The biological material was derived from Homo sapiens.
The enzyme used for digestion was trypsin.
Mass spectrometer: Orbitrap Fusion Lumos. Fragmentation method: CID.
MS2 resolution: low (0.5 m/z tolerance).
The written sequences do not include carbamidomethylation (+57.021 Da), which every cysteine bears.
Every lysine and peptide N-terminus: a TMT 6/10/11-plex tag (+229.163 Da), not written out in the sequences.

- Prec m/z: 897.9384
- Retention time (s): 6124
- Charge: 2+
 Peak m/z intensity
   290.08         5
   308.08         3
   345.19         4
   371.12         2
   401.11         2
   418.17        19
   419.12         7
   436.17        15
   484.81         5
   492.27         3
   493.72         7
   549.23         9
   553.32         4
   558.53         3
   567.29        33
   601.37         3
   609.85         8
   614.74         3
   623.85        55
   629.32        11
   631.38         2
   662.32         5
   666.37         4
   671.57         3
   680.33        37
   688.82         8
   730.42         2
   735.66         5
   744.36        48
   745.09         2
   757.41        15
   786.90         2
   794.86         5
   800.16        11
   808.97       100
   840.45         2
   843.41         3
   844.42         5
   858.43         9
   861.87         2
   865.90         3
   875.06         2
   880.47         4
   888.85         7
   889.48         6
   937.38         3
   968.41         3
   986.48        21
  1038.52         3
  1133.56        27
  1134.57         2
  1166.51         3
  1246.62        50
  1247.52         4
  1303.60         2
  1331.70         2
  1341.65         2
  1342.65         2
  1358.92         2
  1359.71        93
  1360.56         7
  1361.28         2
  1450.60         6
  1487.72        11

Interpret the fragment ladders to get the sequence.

The precursor is at m/z 897.9384, its charge is 2+, and its neutral mass is 1793.862 Da.

y ions, from the C-terminus, starting at water plus a proton (19.018):
y2 308.08: +289.06 = a gap that fits C(+57.02) + E (order open)
y3 436.17: +128.09 = Q
y4 549.23: +113.06 = L/I
y5 662.32: +113.09 = L/I
y7 937.38: +275.06 = a gap that fits C(+57.02) + D, or F + Q, or M(+15.99) + Q (order open)
y8 1038.52: +101.14 = T
y9 1166.51: +127.99 = Q
y10 1303.60: +137.09 = H
y11 1450.60: +147.00 = F
Gap from the last y ion to MH+: 344.27 = D with the terminal +229.16

The b ions, taken from the N-terminus, build up from a proton (1.007):
b1 345.19: +344.18 = D with the terminal +229.16
b2 492.27: +147.08 = F
b3 629.32: +137.05 = H
b4 757.41: +128.09 = Q
b5 858.43: +101.02 = T
b6 986.48: +128.05 = Q
b7 1133.56: +147.08 = F
b8 1246.62: +113.06 = L/I
b9 1359.71: +113.09 = L/I
b10 1487.72: +128.01 = Q
The whole peptide (MH+ - H2O) lies 289.14 above the last b ion, matching a gap that fits C(+57.02) + E (order open)

Result: DFHQTQFLLQ(289.06 Da), incomplete where a mass is shown. Leu and Ile weigh the same, so both are written L.

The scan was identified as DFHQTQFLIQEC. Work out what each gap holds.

EC[Carbamidomethyl] weighs 289.073, for the gap of 289.06.
Peptide mass: 1793.861 Da (calculated).

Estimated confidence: confident, 99%
Fragment annotation: 290.08 y2-18; 308.08 y2; 345.19 b1; 418.17 y3-18; 436.17 y3; 492.27 b2; 549.23 y4; 567.29 b7^2; 601.37 a3; 623.85 b8^2; 629.32 b3; 662.32 y5; 680.33 b9^2; 744.36 b10^2; 757.41 b4; 808.97 b11^2; 840.45 b5-18; 858.43 b5; 937.38 y7; 968.41 b6-18; 986.48 b6; 1038.52 y8; 1133.56 b7; 1134.57 b7 13C; 1166.51 y9; 1246.62 b8; 1247.52 b8 13C; 1303.60 y10; 1331.70 a9; 1341.65 b9-18; 1342.65 b9-17; 1359.71 b9; 1360.56 b9 13C; 1450.60 y11; 1487.72 b10